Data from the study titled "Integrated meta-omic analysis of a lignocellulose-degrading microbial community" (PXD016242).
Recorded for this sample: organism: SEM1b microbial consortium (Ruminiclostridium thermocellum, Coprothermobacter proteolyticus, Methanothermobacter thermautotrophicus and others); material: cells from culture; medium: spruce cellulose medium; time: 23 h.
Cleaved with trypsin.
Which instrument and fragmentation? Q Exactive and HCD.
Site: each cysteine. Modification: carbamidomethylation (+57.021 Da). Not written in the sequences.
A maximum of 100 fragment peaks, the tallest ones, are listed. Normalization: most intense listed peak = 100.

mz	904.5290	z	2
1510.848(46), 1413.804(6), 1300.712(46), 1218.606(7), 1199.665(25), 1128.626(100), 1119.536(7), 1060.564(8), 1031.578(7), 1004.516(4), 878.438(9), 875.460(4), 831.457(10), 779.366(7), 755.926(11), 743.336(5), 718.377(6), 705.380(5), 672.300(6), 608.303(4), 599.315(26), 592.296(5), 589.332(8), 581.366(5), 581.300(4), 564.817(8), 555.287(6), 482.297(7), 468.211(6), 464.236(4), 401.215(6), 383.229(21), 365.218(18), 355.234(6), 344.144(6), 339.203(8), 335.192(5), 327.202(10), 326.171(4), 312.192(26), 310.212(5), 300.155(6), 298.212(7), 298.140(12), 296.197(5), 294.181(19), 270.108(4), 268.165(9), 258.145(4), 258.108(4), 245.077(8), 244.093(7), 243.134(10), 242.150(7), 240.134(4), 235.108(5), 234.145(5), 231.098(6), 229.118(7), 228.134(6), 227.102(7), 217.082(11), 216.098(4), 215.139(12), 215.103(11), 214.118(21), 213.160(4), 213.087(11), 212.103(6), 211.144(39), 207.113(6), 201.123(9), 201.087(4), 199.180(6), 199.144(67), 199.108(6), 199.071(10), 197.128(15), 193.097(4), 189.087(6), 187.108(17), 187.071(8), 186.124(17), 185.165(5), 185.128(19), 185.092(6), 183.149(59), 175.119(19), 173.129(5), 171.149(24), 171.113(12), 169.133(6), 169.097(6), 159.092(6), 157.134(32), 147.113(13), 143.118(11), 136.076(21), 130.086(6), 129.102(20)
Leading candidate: VVVPITAPSIIETLAER
Est. probability: 99%
Other possibilities: none
Modifications: none
Chemical formula: C82H142N20O25
Intensity explained: 38%
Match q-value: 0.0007
Protein match: Nucleotidyl transferase (Cthe_1961, A3DGV0)
Residues: 645-661
Protein's organism: Acetivibrio thermocellus
Measured neutral mass: 1807.043 Da
Ions assigned:
- y1, 175.119
- y5, 589.332
- y6, 718.377
- y7, 831.457
- y9, 1031.578
- y10, 1128.626
- y10^2+, 564.817
- y11, 1199.665
- y12, 1300.712
- y13, 1413.804
- y14, 1510.848
- y14^2+, 755.926
- b2, 199.144
- b3, 298.212
- a2, 171.149
- internal PIT-18, 294.181
- internal VVP, 296.197
- internal VPI, 310.212
- internal PIT, 312.192
- internal PITA, 383.229